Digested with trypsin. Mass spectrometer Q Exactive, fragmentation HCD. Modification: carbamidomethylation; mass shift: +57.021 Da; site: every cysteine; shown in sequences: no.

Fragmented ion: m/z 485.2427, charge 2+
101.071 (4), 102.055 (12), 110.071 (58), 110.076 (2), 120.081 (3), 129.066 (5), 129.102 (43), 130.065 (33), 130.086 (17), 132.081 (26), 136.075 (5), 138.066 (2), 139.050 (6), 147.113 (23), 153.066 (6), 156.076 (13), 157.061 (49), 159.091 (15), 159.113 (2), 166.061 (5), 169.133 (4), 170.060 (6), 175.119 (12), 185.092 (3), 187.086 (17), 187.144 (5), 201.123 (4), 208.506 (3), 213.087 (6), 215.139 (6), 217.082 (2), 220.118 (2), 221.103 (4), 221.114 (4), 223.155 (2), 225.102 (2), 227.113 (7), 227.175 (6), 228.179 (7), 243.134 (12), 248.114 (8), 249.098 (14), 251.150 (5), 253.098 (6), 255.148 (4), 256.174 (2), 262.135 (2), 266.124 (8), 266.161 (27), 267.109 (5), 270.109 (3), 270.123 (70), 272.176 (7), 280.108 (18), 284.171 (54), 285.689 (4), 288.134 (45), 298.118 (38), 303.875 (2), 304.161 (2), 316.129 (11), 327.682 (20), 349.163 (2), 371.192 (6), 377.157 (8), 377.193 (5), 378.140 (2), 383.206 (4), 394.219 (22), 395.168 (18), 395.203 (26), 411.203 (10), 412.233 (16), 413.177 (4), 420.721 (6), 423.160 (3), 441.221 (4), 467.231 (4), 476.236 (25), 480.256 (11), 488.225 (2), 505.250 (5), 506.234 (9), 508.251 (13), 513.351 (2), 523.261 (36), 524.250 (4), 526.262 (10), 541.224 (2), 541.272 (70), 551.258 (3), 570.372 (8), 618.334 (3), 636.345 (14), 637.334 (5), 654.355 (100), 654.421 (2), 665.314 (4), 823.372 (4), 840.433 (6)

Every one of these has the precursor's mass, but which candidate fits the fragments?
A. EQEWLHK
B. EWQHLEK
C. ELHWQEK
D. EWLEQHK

Answer: D

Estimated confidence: near certain
Assigned peaks: y1 (147.113) | y2 (284.171) | y3 (412.233) | y4 (541.272) | y5 (654.355) | y5++ (327.682) | y6 (840.433) | y6++ (420.721) | b2 (316.129) | b6 (823.372) | y1-H2O (129.102) | y1-NH3 (130.086) | y2-H2O (266.161) | y3-H2O (394.219) | y3-NH3 (395.203) | y4-H2O (523.261) | y4-NH3 (524.250) | y4-H2O++ (262.135) | y5-H2O (636.345) | y5-NH3 (637.334) | b2-H2O (298.118) | b3-H2O (411.203) | a1 (102.055) | a2 (288.134) | p-H2O++ (476.236) | int LE-CO (215.139) | int LE (243.134) | int QH (266.124) | int LEQ (371.192) | int EQH-H2O (377.157) | int EQH (395.168) | int LEQH (508.251) | imm(Q) (101.071) | imm(H) (110.071) | imm(W) (159.091)